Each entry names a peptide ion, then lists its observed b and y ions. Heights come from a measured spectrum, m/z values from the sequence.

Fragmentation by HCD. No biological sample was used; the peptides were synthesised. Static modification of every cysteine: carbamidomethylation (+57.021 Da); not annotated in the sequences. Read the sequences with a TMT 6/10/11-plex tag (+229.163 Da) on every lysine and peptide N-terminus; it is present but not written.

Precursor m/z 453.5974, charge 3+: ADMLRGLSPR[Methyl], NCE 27
187.113  10 = y3++
189.135  60 = y1+
286.187  50 = y2+
350.217  20 = y6++
373.219  90 = y3+
408.734  150 = b5++
416.234  609 = b2+
437.244  30 = b6++
472.279  999 = y8++
486.303  30 = y4+
493.786  20 = b7++
529.792  30 = y9++
537.302  150 = b8++
543.325  230 = y5+
547.275  190 = b3+
660.359  50 = b4+

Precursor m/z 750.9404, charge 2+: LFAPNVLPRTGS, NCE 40
264.119  20 = y3+
343.254  999 = b1+
420.220  30 = y4+
470.764  20 = y9++
490.323  939 = b2+
517.273  430 = y5+
561.360  969 = b3+
619.385  80 = b9++
630.357  200 = y6+
658.413  30 = b4+
669.908  10 = b10++
698.419  30 = b11++
729.425  140 = y7+
772.456  899 = b5+
871.524  340 = b6+
940.521  779 = y9+
984.608  190 = b7+
1011.558  390 = y10+
1158.627  679 = y11+

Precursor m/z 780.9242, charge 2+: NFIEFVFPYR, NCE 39
175.119  789 = y1+
344.213  599 = b1+
435.235  380 = y3+
491.282  470 = b2+
582.303  270 = y4+
604.366  400 = b3+
733.408  999 = b4+
828.440  460 = y6+
880.477  799 = b5+
957.483  320 = y7+
979.545  629 = b6+
1070.567  270 = y8+
1126.613  310 = b7+

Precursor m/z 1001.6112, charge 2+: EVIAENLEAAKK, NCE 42
359.213  999 = b1+
376.276  220 = y1+
458.281  739 = b2+
559.371  10 = y6++
571.365  420 = b3+
642.402  220 = b4+
733.534  140 = y2+
771.445  170 = b5+
804.571  130 = y3+
875.608  150 = y4+
885.488  150 = b6+
998.572  50 = b7+
1004.650  80 = y5+
1117.734  50 = y6+
1127.615  70 = b8+
1198.652  40 = b9+
1231.777  50 = y7+
1269.689  20 = b10+
1360.820  20 = y8+
1431.857  60 = y9+
1544.941  20 = y10+

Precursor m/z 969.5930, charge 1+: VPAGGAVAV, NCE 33
329.239  999 = b1+
426.291  50 = b2+
497.328  130 = b3+
554.350  80 = b4+
611.371  100 = b5+
641.362  460 = y8+
682.409  310 = b6+
781.477  290 = b7+
852.514  160 = b8+

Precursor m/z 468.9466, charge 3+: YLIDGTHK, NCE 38
257.171  999 = y2++
307.695  100 = y3++
336.206  250 = y4++
376.276  979 = y1+
393.234  440 = b1+
393.719  60 = y5++
506.318  629 = b2+
513.335  420 = y2+
614.382  40 = y3+
619.402  210 = b3+
671.404  90 = y4+
734.429  410 = b4+
786.431  110 = y5+
791.450  220 = b5+
892.498  110 = b6+

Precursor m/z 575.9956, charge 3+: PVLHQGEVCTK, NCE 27
319.181  70 = y3++
338.721  160 = b4++
368.715  40 = y4++
376.276  170 = y1+
402.750  509 = b5++
426.291  40 = b2+
431.261  230 = b6++
477.323  300 = y2+
495.782  999 = b7++
525.776  210 = y7++
539.375  210 = b3+
545.316  609 = b8++
594.306  60 = y8++
625.332  170 = b9++
637.354  569 = y3+
675.856  30 = b10++
676.434  290 = b4+
736.422  230 = y4+
804.493  10 = b5+
865.465  60 = y5+
922.487  180 = y6+
990.557  20 = b7+
1050.545  20 = y7+

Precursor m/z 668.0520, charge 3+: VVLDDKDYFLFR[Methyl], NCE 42
189.135  999 = y1+
329.239  839 = b1+
336.203  110 = y2+
428.307  480 = b2+
449.287  70 = y3+
541.391  130 = b3+
564.855  60 = b6++
596.355  90 = y4+
616.355  300 = y7++
622.369  769 = b7++
656.418  280 = b4+
673.869  180 = y8++
703.900  260 = b8++
731.382  40 = y9++
759.419  480 = y5+
771.445  220 = b5+
777.434  200 = b9++
787.924  80 = y10++
833.976  50 = b10++
837.459  70 = y11++
874.446  70 = y6+
1346.731  20 = y8+
1461.758  20 = y9+
1574.842  20 = y10+

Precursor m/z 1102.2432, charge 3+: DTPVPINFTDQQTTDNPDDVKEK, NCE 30
345.197  240 = b1+
376.276  190 = y1+
431.792  30 = y3++
446.245  330 = b2+
481.326  569 = y4++
505.318  80 = y2+
538.839  390 = y5++
543.298  20 = b3+
596.353  20 = y6++
642.366  999 = b4+
644.879  320 = y7++
701.901  619 = y8++
739.419  20 = b5+
759.414  60 = y9++
809.938  90 = y10++
852.503  210 = b6+
860.462  80 = y11++
862.576  120 = y3+
924.491  50 = y12++
961.645  110 = y4+
966.546  150 = b7+
988.520  160 = y13++
1046.034  50 = y14++
1076.672  70 = y5+
1096.558  539 = y15++
1113.614  90 = b8+
1191.698  40 = y6+
1214.662  70 = b9+
1227.113  40 = y17++
1288.751  280 = y7+
1329.689  180 = b10+
1332.182  110 = y19++
1402.794  80 = y8+
1457.747  60 = b11+
1517.821  40 = y9+
1618.869  60 = y10+
1719.917  30 = y11+
1902.928  40 = b15+

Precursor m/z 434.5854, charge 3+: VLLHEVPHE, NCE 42
148.060  80 = y1+
285.119  440 = y2+
329.239  889 = b1+
346.736  440 = b4++
374.175  20 = y6++
382.172  280 = y3+
411.258  350 = b5++
442.323  999 = b2+
460.792  30 = b6++
481.241  10 = y4+
555.407  999 = b3+
692.466  80 = b4+
821.508  30 = b5+

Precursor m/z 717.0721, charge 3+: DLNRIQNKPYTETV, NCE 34
118.086  217 = y1+
219.134  695 = y2+
345.197  999 = b1+
364.716  434 = b4++
458.281  391 = b2+
485.288  130 = b6++
542.309  130 = b7++
572.324  174 = b3+
709.340  174 = y6+
711.396  782 = y10++
720.938  130 = b8++
728.425  87 = b4+
850.996  43 = b10++
903.010  217 = y13++
966.041  87 = b12++
969.568  43 = b6+
1066.598  130 = y7+
1083.611  174 = b7+

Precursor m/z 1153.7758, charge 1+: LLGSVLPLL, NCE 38
245.186  30 = y2+
342.239  60 = y3+
343.254  380 = b1+
455.323  20 = y4+
456.338  220 = b2+
513.360  250 = b3+
600.392  999 = b4+
699.460  519 = b5+
812.544  220 = b6+
909.597  10 = b7+

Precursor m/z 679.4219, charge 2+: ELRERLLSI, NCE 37
132.102  64 = y1+
219.134  226 = y2+
359.213  516 = b1+
379.224  32 = b4++
443.777  322 = y7++
457.274  516 = b5++
472.297  129 = b2+
500.319  999 = y8++
513.817  161 = b6++
570.359  451 = b7++
601.403  322 = y5+
613.875  644 = b8++
628.398  129 = b3+
730.446  226 = y6+
757.441  161 = b4+
886.547  97 = y7+
999.631  193 = y8+

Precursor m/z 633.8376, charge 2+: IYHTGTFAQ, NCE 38
147.076  389 = y1+
218.114  222 = y2+
343.254  361 = b1+
372.716  527 = b4++
401.226  888 = b5++
451.750  888 = b6++
506.318  999 = b2+
525.284  250 = b7++
560.803  111 = b8++
643.377  805 = b3+
744.424  250 = b4+
801.446  166 = b5+
902.493  166 = b6+